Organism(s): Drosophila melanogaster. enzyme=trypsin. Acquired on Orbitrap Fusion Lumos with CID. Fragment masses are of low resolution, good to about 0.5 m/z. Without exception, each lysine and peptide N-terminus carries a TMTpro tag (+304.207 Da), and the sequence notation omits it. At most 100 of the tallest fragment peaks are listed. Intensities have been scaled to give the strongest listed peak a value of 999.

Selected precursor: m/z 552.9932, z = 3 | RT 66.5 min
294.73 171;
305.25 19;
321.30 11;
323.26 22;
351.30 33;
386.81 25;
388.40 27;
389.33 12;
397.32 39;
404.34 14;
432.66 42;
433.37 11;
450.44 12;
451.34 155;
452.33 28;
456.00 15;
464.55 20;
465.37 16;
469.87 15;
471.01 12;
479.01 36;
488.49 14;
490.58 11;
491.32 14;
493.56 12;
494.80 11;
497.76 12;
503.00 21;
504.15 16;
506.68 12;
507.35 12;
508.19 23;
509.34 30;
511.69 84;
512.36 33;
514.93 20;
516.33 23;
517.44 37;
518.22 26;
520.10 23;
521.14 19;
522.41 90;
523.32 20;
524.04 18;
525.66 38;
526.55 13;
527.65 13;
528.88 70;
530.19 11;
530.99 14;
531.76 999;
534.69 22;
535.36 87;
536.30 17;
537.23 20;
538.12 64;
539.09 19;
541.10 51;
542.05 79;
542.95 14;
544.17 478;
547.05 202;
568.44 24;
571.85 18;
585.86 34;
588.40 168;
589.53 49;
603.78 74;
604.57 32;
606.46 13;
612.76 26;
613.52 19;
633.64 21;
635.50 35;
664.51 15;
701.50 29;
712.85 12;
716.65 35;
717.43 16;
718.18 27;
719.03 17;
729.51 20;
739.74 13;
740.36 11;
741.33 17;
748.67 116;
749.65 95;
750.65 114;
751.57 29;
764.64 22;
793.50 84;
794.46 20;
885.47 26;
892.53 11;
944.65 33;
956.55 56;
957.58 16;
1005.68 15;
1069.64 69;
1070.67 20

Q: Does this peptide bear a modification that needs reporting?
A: Yes, report oxidation on M3.

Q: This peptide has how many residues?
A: Its length is 8 residues.

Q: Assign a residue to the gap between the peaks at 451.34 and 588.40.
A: Observed 137.06, residue mass 137.06, matched to histidine (H).

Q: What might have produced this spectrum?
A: VLM[Oxidation]EYIHK [99%]

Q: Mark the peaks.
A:
ion	m/z
y1	451.34
y2	588.40
y2++	294.73
y3	701.50
y3++	351.30
b2	517.44
b4	793.50
b4++	397.32
b5	956.55
b6	1069.64
b6++	535.36
p-H2O+++	547.05
y1 isotope	452.33
y2 isotope	589.53
b4 isotope	794.46
b5 isotope	957.58
b6 isotope	1070.67

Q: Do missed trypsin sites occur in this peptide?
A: No missed sites.

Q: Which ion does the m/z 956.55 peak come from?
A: The signal at m/z 956.55 is annotated b5: the first 5 residues (VLMEY), charge 1+.